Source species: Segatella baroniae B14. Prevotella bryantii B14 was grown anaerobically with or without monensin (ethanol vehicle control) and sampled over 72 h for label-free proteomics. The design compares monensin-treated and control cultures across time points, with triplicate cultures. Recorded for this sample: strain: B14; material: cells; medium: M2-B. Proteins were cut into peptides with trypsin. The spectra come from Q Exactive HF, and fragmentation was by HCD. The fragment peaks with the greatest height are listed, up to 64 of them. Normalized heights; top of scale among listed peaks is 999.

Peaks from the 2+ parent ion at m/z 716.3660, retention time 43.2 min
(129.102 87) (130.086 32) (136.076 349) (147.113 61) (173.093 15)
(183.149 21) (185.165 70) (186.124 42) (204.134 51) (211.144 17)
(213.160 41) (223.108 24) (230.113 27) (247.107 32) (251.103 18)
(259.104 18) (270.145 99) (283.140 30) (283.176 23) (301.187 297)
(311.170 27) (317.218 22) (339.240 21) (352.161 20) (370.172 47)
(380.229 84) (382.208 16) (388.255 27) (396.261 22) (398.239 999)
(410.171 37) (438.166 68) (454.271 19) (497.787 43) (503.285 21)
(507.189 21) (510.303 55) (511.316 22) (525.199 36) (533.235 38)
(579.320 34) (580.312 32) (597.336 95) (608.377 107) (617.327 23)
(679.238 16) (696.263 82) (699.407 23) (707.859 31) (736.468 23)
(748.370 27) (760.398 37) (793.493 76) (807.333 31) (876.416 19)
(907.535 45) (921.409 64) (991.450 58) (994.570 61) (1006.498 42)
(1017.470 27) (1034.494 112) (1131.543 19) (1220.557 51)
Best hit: IVTQNQMNDQLK (prob. 90%)
Formula: C59H102N18O21S
Calculated mass: 1430.7188 Da
Precursor mass error: -0.9 ppm
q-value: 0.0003
Neutral mass: 1430.717 Da
Identified fragments:
129.102	y1-H2O
185.165	a2
147.113	y1
213.160	b2
130.086	y1-NH3
707.859	prec-NH3^2
388.255	y3
748.370	y6
617.327	y5
503.285	y4
876.416	y7